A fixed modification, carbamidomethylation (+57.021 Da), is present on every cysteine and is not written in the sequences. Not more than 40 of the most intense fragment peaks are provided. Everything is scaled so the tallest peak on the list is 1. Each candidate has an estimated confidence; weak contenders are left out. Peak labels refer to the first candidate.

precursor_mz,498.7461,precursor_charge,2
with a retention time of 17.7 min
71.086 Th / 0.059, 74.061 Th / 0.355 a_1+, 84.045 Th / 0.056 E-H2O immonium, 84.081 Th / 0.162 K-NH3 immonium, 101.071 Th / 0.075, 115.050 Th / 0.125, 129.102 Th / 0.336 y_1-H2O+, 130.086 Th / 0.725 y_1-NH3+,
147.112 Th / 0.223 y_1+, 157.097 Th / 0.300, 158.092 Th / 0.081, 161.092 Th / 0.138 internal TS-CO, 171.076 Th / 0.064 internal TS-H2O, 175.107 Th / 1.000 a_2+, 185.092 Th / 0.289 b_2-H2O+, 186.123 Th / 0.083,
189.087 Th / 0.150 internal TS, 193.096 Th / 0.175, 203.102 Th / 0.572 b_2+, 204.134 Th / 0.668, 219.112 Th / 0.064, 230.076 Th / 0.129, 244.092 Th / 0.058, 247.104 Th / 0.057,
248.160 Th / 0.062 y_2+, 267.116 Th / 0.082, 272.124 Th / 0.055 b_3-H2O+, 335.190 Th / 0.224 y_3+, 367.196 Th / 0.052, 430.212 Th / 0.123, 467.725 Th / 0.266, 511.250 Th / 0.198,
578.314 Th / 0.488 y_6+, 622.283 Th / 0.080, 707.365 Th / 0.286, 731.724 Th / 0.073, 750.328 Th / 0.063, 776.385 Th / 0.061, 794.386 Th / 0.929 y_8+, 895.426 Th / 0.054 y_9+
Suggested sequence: TTSEGSVSTK
Certainty: very high
Modifications: none | Chemical formula: C39H69N11O19 | Calculated mass: 995.4771 Da | Mass error: +0.5 ppm | Explained intensity: 65% | Backbone bonds with an ion: 6 of 9 | Taxon: Homo sapiens | Precursor neutral mass: 995.478 Da | Residues the ladder does not order: S3-E4, G5-V7

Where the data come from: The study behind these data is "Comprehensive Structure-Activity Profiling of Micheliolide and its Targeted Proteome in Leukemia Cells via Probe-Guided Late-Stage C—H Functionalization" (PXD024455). Sample source (organism): Homo sapiens. Sample conditions: strain: M9-ENL1; material: cell lysate; extract: neutravidin pull-down with biotinylated micheliolide probe. Proteins were cut into peptides with trypsin. Instrument: Q Exactive Plus, HCD.